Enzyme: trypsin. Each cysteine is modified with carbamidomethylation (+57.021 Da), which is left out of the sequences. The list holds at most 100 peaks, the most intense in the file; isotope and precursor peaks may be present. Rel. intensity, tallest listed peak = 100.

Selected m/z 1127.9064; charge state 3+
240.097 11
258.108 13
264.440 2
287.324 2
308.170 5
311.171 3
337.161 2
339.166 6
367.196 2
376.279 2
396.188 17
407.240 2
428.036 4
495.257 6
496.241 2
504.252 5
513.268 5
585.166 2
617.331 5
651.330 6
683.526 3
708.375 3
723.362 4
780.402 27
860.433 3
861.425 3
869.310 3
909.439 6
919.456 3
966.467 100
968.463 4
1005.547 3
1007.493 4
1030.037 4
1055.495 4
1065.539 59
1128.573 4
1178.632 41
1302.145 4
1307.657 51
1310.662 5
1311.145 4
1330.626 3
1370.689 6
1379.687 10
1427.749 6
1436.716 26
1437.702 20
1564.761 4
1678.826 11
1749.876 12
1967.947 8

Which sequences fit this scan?
EQVGVIHGIAHCIAFANKEELVGEYLNTNR
Probability correct: 99%

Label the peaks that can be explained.
504.252: y4
617.331: y5
780.402: y6
909.439: y7
966.467: y8
1065.539: y9
1178.632: y10
1307.657: y11
1436.716: y12
1678.826: y14
1749.876: y15
1967.947: y17
258.108: b2
513.268: b5
651.330: b12(2+)
240.097: b2-H2O
339.166: b3-H2O
396.188: b4-H2O
495.257: b5-H2O
496.241: b5-NH3
308.170: internal-IHG
407.240: internal-GVIH